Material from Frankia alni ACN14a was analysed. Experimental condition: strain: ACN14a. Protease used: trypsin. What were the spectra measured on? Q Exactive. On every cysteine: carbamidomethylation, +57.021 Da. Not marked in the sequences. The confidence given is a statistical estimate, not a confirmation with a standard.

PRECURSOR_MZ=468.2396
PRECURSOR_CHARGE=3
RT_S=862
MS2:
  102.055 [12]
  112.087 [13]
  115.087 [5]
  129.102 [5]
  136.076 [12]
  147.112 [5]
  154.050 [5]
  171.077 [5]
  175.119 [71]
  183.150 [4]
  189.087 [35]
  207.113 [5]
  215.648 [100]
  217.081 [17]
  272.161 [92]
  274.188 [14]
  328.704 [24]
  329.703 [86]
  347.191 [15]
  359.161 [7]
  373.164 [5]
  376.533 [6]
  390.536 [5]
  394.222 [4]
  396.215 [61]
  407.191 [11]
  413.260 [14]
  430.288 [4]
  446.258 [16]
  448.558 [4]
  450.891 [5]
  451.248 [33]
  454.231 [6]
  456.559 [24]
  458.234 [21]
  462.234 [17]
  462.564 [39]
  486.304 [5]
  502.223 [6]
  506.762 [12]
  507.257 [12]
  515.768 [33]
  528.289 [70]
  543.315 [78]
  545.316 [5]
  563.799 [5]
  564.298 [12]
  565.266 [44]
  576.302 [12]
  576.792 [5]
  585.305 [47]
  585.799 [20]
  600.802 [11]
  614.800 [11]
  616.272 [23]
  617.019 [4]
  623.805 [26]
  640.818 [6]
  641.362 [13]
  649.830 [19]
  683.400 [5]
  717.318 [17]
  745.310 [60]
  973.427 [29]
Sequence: SERENELDRVR (very high)
PTMs: none; Formula: C55H95N21O22; Precursor mass error: +0.7 ppm; Matched intensity: 66%; Bonds covered: 9 of 10; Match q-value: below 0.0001; Protein: Polyribonucleotide nucleotidyltransferase (pnp, Q0RDT1); Protein positions: 289-299; Taxon: Frankia alni
What each peak is:
m/z 215.648: y3^2
m/z 329.703: y5^2
m/z 175.119: y1
m/z 528.289: y4-17
m/z 396.215: y9^3
m/z 745.310: b6
m/z 585.305: y9-17^2
m/z 565.266: b9^2
m/z 462.564: parent-17^3
m/z 189.087: a2
m/z 515.768: y8^2
m/z 451.248: y7^2
m/z 973.427: b8
m/z 616.272: b5
m/z 649.830: y10-17^2
m/z 217.081: b2
m/z 462.234: parent-18^3
m/z 717.318: a6
m/z 413.260: y3-17
m/z 274.188: y2
m/z 112.087: imm(R-17)
m/z 507.257: y8-17^2
m/z 102.055: imm(E)
m/z 506.762: y8-18^2
m/z 614.800: b10^2
m/z 502.223: b4
m/z 545.316: y4
m/z 373.164: b6^2
m/z 430.288: y3
m/z 394.222: y6^2